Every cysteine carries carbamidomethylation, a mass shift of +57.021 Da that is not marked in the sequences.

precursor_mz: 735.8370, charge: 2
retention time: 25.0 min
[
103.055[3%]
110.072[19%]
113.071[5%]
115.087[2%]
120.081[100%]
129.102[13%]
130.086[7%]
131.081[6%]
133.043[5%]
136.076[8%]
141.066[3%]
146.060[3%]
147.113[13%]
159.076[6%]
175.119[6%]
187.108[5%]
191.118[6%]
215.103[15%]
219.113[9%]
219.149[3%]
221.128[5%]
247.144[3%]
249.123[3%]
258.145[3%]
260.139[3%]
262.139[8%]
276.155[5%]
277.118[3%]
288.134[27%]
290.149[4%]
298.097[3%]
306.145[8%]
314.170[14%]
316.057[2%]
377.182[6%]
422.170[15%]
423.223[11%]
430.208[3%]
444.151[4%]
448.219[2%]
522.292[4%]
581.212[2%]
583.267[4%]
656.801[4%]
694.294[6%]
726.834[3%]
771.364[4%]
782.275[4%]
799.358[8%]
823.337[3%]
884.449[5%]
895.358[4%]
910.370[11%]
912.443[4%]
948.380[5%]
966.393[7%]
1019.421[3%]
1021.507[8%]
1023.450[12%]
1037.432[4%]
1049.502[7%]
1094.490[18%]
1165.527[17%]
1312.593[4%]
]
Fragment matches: y1 = 147.113; y2 = 262.139; y3 = 422.170; y6 = 823.337; y7 = 910.370; y8 = 1023.450; y9 = 1094.490; y10 = 1165.527; y10++ = 583.267; y11 = 1312.593; y11++ = 656.801; b2 = 159.076; b3 = 306.145; b4 = 377.182; b5 = 448.219; b8 = 799.358; b9 = 912.443; b10 = 1049.502; y1-H2O = 129.102; y1-NH3 = 130.086; b2-H2O = 141.066; b3-H2O = 288.134; b5-H2O = 430.208; a2 = 131.081; a8 = 771.364; a9 = 884.449; a10 = 1021.507; prec-H2O++ = 726.834; int(FA-CO) = 191.118; int(FA) = 219.113; int(TF-CO) = 221.128; int(TF) = 249.123; int(FAA) = 290.149; int(HC) = 298.097; imm. H = 110.072; imm. F = 120.081; imm. C(cam) = 133.043
Leading candidate: GTFAALSELHCDK plus a sodium ion in place of a proton (+21.982 Da), site not determined (strong)
Observed mass: 1469.659 Da

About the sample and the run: The analysed material came from Equus caballus. Sample conditions: material: synovial fluid; extract: ProteoMiner depleted. The digesting enzyme was trypsin. Analysis was carried out on Q Exactive.